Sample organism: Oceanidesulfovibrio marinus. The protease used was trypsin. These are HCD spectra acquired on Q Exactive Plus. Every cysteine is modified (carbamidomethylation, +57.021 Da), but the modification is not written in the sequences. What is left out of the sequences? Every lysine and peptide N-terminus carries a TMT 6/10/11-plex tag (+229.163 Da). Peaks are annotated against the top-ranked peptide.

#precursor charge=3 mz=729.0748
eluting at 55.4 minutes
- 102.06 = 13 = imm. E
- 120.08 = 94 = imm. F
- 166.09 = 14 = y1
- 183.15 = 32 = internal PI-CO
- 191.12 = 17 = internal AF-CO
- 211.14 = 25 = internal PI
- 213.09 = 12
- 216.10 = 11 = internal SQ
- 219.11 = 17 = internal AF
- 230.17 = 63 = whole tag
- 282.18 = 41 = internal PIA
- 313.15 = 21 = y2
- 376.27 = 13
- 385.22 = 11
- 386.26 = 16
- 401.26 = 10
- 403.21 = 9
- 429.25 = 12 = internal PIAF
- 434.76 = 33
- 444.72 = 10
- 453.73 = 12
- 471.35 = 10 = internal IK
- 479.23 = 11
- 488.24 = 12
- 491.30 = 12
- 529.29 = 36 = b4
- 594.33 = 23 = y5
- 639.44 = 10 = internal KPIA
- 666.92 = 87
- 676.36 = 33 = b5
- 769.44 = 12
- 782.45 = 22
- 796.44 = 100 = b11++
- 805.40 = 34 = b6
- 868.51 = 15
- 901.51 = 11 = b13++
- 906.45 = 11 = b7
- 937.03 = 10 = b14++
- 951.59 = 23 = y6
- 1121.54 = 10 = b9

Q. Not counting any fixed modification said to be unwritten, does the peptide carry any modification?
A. Modifications to report: none.

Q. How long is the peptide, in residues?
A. Peptide length = 16 residues.

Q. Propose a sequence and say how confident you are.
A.
#1 GNAGFETSQIKPIAFF, high